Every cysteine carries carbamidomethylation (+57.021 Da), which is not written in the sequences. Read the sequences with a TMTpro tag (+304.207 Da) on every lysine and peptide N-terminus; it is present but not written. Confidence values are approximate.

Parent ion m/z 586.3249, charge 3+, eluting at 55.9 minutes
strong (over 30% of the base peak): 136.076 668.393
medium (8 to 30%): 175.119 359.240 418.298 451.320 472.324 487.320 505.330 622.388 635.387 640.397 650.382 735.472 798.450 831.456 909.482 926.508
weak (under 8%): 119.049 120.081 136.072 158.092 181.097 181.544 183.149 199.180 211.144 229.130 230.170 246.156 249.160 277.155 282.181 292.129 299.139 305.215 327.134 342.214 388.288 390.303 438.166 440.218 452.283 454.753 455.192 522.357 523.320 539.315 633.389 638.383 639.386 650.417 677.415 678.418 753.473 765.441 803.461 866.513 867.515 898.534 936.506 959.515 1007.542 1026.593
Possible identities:
1. ISYYQYYLIAR | 99%
PTMs: only the fixed ones
Chemical formula: C79[13C]7H126N16[15N]2O21
Matched intensity: 72%
Observed mass: 1755.953 Da
Labelled peaks: y1 at 175.119, y2 at 246.156, y3 at 359.240, y4 at 472.324, y5 at 635.387, y6 at 798.450, y7 at 926.508, b1 at 418.298, b2 at 505.330, b3 at 668.393, b4 at 831.456, b5 at 959.515, y1-NH3 at 158.092, y2-NH3 at 229.130, y3-NH3 at 342.214, y7-NH3 at 909.482, b2-H2O at 487.320, b3-H2O at 650.382, a1 at 390.303, a3 at 640.397, a4 at 803.461, YL-CO internal at 249.160, YL internal at 277.155, YQ internal at 292.129, YY-CO internal at 299.139, YY internal at 327.134, YYL internal at 440.218, YYQ internal at 455.192, immonium Y at 136.076, intact tag at 305.215

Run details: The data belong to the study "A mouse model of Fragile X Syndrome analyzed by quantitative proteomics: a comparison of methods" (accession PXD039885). Sample source (organism): Mus musculus. Sample conditions: material: cerebellum; tmt mix: wild type and Fmr1 knockout. Cleavage enzyme: trypsin. The measurements used Orbitrap Eclipse as the mass spectrometer and HCD for fragmentation.